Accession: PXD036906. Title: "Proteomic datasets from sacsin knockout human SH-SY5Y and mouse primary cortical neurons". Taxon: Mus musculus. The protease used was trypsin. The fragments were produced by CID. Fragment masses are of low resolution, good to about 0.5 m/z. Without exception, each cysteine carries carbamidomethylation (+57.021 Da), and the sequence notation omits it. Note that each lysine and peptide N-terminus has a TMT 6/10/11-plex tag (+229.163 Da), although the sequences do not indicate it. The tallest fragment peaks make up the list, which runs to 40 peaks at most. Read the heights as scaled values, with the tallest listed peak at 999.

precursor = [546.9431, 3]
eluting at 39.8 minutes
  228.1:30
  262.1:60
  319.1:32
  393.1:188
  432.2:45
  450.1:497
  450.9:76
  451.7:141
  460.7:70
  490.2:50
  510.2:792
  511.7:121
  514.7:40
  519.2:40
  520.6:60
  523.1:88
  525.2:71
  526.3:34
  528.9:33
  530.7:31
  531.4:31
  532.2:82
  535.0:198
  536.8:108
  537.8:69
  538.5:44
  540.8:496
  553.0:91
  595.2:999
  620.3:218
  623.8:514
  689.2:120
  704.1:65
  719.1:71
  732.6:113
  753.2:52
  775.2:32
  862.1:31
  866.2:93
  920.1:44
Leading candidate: MASGQSEVAVGMSR
Assignment confidence: 99%
Mods: only the fixed ones; Chemical formula: C63[13C]4H116N19[15N]O23S2; Calculated monoisotopic mass: 1637.8068 Da; Precursor mass error: +0.4 ppm; Bonds covered: 8 of 13; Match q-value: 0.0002; Protein: Exopolyphosphatase PRUNE1 (Prune1, Q8BIW1); Location: 368-381; Neutral mass: 1637.807 Da; Residues whose order the peaks leave open: M1-S3, G4-Q5, S6-E7, A9-V10
Assigned peaks:
- b10^2, 595.2
- b8^2, 510.2
- b11^2, 623.8
- y4, 450.1
- prec-H2O^3, 540.8
- y6, 620.3
- y3, 393.1
- b7-H2O^2, 451.7
- b12^2, 689.2
- b13^2, 732.6
- b9-H2O^2, 536.8
- y10-H2O^2, 523.1
- y10^2 or y5-NH3, 532.2
- b7^2, 460.7
- b5, 704.1
- y2, 262.1
- b3, 519.2